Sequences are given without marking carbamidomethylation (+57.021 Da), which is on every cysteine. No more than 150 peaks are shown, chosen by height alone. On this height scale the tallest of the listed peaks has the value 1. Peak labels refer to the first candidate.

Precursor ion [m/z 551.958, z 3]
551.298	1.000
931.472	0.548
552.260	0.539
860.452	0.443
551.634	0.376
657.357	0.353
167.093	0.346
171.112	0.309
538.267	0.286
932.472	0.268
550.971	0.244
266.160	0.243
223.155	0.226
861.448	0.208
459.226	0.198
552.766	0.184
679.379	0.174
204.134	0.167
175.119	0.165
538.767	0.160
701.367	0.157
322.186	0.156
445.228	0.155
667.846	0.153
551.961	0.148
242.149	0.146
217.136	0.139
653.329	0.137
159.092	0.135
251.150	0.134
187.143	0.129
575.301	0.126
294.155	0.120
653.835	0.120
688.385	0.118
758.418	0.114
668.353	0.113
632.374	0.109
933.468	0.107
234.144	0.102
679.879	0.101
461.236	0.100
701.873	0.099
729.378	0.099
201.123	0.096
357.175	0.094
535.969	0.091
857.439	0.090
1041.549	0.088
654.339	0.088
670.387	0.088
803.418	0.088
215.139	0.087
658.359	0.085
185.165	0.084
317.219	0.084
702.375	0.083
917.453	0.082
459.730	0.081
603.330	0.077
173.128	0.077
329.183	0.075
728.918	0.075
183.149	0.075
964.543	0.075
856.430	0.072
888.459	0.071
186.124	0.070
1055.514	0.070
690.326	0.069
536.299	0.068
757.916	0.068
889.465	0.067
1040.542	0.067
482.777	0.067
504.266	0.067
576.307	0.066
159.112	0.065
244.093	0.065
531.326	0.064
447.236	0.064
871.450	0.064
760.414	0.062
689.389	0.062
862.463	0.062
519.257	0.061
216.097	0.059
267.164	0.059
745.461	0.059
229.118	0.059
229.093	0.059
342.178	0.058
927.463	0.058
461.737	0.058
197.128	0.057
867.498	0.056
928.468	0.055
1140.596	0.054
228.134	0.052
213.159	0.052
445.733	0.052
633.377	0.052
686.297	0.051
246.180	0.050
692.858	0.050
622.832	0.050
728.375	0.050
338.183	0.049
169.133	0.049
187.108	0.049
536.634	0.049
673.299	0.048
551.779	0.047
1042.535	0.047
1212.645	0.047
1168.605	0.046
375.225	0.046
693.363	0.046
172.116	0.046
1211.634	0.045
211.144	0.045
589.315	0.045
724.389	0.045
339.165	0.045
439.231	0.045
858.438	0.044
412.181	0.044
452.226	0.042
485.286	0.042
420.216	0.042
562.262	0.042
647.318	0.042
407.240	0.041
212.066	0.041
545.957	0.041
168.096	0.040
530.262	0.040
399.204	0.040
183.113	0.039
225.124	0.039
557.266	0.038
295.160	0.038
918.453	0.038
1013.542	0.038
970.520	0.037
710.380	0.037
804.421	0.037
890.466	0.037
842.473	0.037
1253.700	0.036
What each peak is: 657.357 [y6]; 551.961 [parent+++]; 658.359 [y6 M+1]; 329.183 [y6++]; 964.543 [y9]; 690.326 [b6]; 482.777 [y9++]; 229.093 [b2]; 342.178 [b3]; 867.498 [y8]; 246.180 [y2]; 673.299 [b6-NH3]; 562.262 [b5]; 212.066 [b2-NH3]; 545.957 [parent-H2O+++]; 399.204 [b4]
Suggested sequence: NNIGYQPPIPADQVK
Probability correct: 90%
Lower-ranked matches: -
Mods: none | Chemical formula: C74H116N20O23 | Bond coverage: 8 of 14 | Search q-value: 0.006 | Observed mass: 1652.852 Da | Order not fixed by the main ion series: P8-I9, P10-Q13, V14-K15

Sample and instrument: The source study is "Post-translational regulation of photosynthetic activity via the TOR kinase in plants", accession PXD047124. Species: Nicotiana benthamiana. Experimental condition: material: leaf; treatment: AZD-8055 (TOR inhibitor); dose: 10 µM. Protein cleavage by trypsin. Spectra were acquired by HCD fragmentation; the instrument was Q Exactive.